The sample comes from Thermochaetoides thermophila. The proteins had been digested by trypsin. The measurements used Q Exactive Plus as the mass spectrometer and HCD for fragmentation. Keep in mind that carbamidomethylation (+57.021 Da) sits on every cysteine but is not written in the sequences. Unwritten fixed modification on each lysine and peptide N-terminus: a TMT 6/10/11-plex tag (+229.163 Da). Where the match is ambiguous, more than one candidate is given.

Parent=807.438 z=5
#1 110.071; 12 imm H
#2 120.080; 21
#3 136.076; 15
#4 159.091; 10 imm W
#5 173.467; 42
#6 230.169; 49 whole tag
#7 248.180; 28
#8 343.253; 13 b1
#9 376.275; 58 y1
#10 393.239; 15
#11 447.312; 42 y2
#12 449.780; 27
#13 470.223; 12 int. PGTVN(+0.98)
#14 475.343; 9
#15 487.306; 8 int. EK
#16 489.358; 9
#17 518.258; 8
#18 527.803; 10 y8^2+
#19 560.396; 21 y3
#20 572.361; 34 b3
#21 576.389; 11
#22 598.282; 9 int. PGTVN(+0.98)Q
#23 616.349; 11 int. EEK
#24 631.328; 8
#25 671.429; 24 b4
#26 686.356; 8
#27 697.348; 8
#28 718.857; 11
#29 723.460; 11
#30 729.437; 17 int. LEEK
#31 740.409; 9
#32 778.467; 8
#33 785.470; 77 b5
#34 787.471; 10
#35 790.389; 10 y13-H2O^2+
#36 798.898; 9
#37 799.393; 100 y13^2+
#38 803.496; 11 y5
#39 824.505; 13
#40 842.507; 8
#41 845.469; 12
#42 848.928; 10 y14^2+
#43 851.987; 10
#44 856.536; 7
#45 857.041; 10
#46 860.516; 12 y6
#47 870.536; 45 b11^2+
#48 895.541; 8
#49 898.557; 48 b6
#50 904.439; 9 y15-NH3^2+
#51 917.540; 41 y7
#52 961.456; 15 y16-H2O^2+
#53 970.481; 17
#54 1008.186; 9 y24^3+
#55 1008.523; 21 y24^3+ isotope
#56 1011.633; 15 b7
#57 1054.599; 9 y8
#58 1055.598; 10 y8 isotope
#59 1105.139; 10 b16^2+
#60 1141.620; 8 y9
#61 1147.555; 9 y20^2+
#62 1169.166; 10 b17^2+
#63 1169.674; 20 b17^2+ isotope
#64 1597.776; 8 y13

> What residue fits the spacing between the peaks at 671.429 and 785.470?
Here the gap is 114.041, a match for asparagine (N) with its residue mass of 114.043.

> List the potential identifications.
ITQVNLLLEEKPGTVN(+0.98)QVPEDDSHGGGWIAK
Probability: 90%
Competing matches: ITQVNLLLEEKPGTVNQ(+0.98)VPEDDSHGGGWIAK, 5%